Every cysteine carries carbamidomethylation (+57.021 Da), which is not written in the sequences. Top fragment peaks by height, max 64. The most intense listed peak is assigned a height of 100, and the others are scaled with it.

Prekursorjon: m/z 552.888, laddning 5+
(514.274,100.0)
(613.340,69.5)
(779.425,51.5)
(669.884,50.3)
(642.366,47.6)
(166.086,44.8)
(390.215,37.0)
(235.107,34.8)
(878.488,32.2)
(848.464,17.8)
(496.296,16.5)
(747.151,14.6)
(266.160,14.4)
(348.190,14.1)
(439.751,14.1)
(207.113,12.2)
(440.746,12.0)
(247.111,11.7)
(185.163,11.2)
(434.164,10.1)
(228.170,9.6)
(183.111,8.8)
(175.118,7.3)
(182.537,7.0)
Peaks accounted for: 175.12 y(1) | 183.11 b(2)-CH4SO | 207.11 int. SF-CO | 228.17 int. VK | 235.11 int. SF | 247.11 b(2) | 266.16 int. HK | 348.19 int. LSF | 390.22 y(6)++ | 434.16 int. GFDN | 439.75 y(7)++ | 496.30 y(8)++ | 514.27 y(4) | 613.34 y(10)++ | 642.37 y(5) | 669.88 y(11)++ | 779.43 y(6) | 878.49 y(7)
Candidate: VM[Oxidation]GFDNVKQCQVLSFIVHKPNQR
Estimated confidence: highly likely, 90%
Other possibilities: none
Modifications: oxidation on M2; Monoisotopic mass: 2759.4000 Da; Matched intensity: 83%; Cleavages seen: 9 of 22; Measured neutral mass: 2759.404 Da; Stretches of unproven order: V1-M2, G3-V12, S14-F15, P20-Q22

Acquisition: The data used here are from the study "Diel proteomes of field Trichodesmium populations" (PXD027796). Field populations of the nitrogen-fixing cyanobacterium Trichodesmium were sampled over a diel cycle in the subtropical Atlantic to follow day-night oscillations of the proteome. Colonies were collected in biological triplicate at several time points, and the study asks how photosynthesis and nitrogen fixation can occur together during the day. Sample conditions: organism: Trichodesmium; material: colonies of mixed morphology; setting: open ocean surface, subtropical Atlantic; extract: SDS protein extract, tryptic digest. Digestion was done with trypsin. The instrument used was Q Exactive HF.